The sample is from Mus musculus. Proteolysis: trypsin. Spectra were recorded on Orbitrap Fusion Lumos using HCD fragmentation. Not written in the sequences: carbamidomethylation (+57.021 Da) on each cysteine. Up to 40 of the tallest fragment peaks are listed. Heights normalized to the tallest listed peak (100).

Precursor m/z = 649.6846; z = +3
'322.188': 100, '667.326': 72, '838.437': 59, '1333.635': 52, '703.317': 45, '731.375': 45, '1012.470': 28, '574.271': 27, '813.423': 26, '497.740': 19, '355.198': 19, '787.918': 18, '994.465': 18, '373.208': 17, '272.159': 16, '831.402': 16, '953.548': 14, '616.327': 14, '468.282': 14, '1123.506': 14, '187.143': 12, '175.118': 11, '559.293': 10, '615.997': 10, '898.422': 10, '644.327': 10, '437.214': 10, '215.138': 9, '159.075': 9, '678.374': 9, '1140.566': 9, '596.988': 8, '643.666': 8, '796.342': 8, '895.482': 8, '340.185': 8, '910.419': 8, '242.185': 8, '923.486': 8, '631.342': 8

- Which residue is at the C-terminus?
  The residue is arginine (R).

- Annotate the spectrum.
  175.118 y1 +R; 322.188 y2 +F; 437.214 y3 +D; 574.271 y4 +H; 703.317 y5 +E; 831.402 y6 +K; 994.465 y7 +Y; 497.740 y7++; 1123.506 y8 +E; 1333.635 y10 +PL; 667.326 y10++; 731.375 y11++ +K; 787.918 y12++ +L; 838.437 y13++ +T; 559.293 y13+++; 596.988 y14+++ +I; 923.486 y15++ +G; 615.997 y15+++; 159.075 b2 +TG; 272.159 b3 +I; 373.208 b4 +T; 953.548 b9; 813.423 b14++; 355.198 b4-H2O; 468.282 b5-H2O; 678.374 b12-H2O++; 643.666 prec-H2O+++; 187.143 IT-CO internal; 215.138 IT internal; 242.185 LK internal; 340.185 PLE internal; 631.342 PLEYK internal; 616.327 y15+++ iso1

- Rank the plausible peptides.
  TGITLKPLEYKEHDFR 99%